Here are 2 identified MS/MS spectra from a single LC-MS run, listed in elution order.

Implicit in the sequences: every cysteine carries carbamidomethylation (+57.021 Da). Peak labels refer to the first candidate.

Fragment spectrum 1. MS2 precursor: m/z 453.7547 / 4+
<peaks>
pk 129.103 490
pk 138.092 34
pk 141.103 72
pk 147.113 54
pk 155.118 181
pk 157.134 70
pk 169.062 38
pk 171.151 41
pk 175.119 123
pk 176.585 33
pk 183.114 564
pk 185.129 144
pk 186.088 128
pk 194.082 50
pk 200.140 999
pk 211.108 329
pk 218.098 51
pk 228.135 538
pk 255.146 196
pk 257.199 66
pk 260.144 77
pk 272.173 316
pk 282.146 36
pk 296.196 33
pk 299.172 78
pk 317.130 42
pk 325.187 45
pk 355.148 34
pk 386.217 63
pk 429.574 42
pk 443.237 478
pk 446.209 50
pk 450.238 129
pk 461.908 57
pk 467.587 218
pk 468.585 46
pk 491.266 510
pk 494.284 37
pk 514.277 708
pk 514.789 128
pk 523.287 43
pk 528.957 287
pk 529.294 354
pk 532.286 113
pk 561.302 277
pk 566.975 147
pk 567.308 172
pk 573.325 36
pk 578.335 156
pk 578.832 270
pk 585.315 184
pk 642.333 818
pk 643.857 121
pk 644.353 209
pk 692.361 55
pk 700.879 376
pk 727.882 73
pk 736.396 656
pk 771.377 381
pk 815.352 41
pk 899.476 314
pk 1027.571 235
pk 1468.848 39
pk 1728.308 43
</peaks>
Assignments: y1 +R 175.119, y2 +P 272.173, y3 +N 386.217, y4 +G 443.237, y5 +A 514.277, y6 +A 585.315, y7 +G 642.333, y8 +E 771.377, y9 +K 899.476, y9^2 450.238, y10 +K 1027.571, y11^2 +K 578.335, y12^2 +M 643.857, y12^3 429.574, y13^2 +N 700.879, y13^3 467.587, y14^2 +A 736.396, y14^3 491.266, y15^3 +I 528.957, y16^3 +N 566.975, b2 +LN 228.135, y2-NH3 255.146, y13-NH3^2 692.361, y14-NH3^2 727.882, b2-NH3 211.108, a2 200.140, IA-CO internal 157.134, IA internal 185.129, AN internal 186.088, KK internal 257.199, MK internal 260.144, NIA internal 299.172, ANM internal 317.130, y15^3 M+1 529.294, y16^3 M+1 567.308
Assignment: LNIANMKKKEGAAGNPR - almost certain

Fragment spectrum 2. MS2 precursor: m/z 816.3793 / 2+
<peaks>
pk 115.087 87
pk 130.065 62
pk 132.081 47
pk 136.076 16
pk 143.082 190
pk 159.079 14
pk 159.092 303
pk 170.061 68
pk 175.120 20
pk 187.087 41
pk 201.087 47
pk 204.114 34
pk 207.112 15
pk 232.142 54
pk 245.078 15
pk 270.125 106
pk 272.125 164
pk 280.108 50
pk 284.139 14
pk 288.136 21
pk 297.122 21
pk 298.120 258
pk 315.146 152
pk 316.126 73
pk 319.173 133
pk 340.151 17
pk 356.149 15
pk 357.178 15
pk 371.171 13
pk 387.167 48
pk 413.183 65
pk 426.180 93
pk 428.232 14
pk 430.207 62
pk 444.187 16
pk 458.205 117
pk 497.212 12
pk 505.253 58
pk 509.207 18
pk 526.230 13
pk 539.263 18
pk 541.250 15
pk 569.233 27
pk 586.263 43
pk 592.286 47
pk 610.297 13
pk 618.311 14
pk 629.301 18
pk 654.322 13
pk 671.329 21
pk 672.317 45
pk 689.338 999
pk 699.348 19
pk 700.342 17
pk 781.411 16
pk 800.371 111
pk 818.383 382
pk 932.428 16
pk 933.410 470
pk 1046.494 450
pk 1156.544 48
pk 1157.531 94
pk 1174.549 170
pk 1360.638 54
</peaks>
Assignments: y1 +R 175.120, y2 +G 232.142, y3 +S 319.173, y4 +W 505.253, y5 +S 592.286, y6 +P 689.338, y7 +Q[+0.9840] 818.383, y8 +D 933.410, y9 +L 1046.494, y10 +Q 1174.549, y11 +W 1360.638, b2 +AA 143.082, b3 +E 272.125, b4 +W 458.205, b5 +Q 586.263, b6 +L 699.348, y6-H2O 671.329, y6-NH3 672.317, y7-H2O 800.371, y10-H2O 1156.544, y10-NH3 1157.531, b5-NH3 569.233, a2 115.087, a4 430.207, AE internal 201.087, DQ[+0.9840] internal 245.078, WQ internal 315.146, QLD internal 357.178, PSW internal 371.171, AEW internal 387.167, EWQ-H2O internal 426.180, WQL internal 428.232, EWQ internal 444.187, immonium W 159.092
Assignment: AAEWQLDQ[+0.9840]PSWSGR - almost certain

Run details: The biological source of the sample is Homo sapiens. Digestion: trypsin. Fragment ions were generated by HCD.